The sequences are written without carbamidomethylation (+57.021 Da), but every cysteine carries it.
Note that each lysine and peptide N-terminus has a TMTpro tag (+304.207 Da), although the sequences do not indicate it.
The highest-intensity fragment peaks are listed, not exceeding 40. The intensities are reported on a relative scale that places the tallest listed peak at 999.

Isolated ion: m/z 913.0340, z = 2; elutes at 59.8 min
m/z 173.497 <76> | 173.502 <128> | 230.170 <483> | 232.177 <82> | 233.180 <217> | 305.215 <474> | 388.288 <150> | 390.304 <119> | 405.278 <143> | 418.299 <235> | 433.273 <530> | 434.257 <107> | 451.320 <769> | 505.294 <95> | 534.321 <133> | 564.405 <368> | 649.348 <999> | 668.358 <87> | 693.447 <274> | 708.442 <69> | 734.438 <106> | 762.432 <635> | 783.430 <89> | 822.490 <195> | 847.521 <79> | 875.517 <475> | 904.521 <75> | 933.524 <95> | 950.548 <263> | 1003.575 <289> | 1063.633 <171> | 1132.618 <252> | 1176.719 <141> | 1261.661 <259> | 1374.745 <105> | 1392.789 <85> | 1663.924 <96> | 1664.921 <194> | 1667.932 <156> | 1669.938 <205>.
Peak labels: 649.348 = b3, 451.320 = y1, 762.432 = b4, 433.273 = b1, 875.517 = b5, 305.215 = cleaved tag, 564.405 = y2, 1003.575 = b6, 693.447 = y3, 950.548 = y5, 1261.661 = b8, 1132.618 = b7, 822.490 = y4, 1063.633 = y6, 405.278 = a1, 1176.719 = y7, 534.321 = b2, 734.438 = a4, 1374.745 = b9, 933.524 = y5-NH3, 1392.789 = y9, 847.521 = a5, 904.521 = p-NH3^2
Possible sequences:
* QTDLLQEELK | 0.99
PTMs: only the fixed ones; Formula: C68[13C]14H139N15[15N]4O26; Calculated monoisotopic mass: 1824.0490 Da; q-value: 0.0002; Protein: LHFPL tetraspan subfamily member 4 protein (Lhfpl4, Q7TSY2); Residues: 201-210

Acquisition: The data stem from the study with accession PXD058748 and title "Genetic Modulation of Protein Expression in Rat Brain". Sample from Rattus norvegicus. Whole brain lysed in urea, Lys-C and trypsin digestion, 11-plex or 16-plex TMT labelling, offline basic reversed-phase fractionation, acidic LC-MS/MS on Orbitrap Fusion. Sample details: material: whole brain. Protease for the digest: trypsin. Precursors were fragmented using HCD; instrument: Orbitrap Fusion.